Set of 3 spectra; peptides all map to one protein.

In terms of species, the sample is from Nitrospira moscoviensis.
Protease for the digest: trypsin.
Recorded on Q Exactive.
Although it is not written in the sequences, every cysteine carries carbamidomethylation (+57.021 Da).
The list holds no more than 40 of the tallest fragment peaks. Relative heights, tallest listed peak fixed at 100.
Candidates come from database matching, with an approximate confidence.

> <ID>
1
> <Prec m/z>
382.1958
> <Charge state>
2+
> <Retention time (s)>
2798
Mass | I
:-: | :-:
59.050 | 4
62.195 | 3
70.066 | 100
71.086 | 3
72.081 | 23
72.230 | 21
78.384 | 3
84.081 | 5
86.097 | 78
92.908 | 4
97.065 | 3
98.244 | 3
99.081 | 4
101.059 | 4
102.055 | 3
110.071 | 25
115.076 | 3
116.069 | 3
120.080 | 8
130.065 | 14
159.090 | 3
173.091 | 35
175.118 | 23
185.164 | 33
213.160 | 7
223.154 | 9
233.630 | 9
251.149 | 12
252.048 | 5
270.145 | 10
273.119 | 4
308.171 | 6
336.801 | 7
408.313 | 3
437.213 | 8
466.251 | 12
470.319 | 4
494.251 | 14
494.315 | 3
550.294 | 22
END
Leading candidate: HLGWPPG (high)
What each peak is: y2+ (173.09), y3+ (270.15), b2+ (251.15), b3+ (308.17), b4+ (494.25), a2+ (223.15), a4+ (466.25), immonium P (70.07), immonium L/I (86.10), immonium H (110.07), immonium W (159.09)

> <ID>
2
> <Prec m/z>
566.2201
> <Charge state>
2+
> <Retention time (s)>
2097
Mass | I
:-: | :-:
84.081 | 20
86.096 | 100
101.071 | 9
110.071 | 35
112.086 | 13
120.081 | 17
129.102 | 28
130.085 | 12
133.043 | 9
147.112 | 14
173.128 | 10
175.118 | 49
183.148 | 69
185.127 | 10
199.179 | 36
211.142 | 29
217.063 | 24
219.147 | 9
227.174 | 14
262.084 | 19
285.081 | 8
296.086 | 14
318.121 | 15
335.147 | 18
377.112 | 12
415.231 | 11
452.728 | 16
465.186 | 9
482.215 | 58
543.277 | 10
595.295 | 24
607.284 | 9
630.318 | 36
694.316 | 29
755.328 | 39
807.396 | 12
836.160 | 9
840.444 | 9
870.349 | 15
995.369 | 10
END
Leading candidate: M(+15.99)NDCIFCR (very high)
What each peak is: y1+ (175.12), y2+ (335.15), y3+ (482.22), y4+ (595.30), y5+ (755.33), y6+ (870.35), b2+ (262.08), b3+ (377.11), y2-NH3+ (318.12), y3-NH3+ (465.19), immonium L/I (86.10), immonium R-NH3 (112.09), immonium F (120.08), immonium C(cam) (133.04)

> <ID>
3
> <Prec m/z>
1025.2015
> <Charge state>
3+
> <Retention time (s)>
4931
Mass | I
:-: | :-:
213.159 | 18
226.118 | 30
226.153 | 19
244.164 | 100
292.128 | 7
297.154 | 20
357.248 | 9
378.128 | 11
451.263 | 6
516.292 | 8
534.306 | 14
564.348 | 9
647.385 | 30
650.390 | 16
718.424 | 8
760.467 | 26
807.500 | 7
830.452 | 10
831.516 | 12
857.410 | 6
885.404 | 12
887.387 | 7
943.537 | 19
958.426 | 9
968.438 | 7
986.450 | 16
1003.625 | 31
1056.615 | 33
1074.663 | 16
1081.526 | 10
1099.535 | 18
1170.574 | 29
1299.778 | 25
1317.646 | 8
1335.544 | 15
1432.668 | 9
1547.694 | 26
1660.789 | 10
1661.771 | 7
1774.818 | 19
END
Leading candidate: VIYQDEHTLAFDDINPQAPVHSLIIPK (very high)
What each peak is: y2+ (244.16), y3+ (357.25), y7+ (807.50), y9+ (1003.63), y10+ (1074.66), y12+ (1299.78), y12++ (650.39), b2+ (213.16), b7+ (885.40), b8+ (986.45), b9+ (1099.54), b10+ (1170.57), b11+ (1317.65), b12+ (1432.67), b13+ (1547.69), b14+ (1660.79), b15+ (1774.82), y2-H2O+ (226.15), b8-H2O+ (968.44), b9-H2O+ (1081.53), a7+ (857.41), int(PQ) (226.12), int(YQ) (292.13), int(PQA) (297.15), int(FDD) (378.13), int(HSLI) (451.26), int(PVHSLI) (647.39)

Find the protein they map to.
Putative HIT-like protein (NITMOv2_0845, A0A0K2G8L1).

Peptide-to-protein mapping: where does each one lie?
MNDCIFCR (1-8), VIYQDEHTLAFDDINPQAPVHSLIIPK (18-44), HLGWPPG (108-114).

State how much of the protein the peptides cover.
A total of 42 of 114 residues (37%).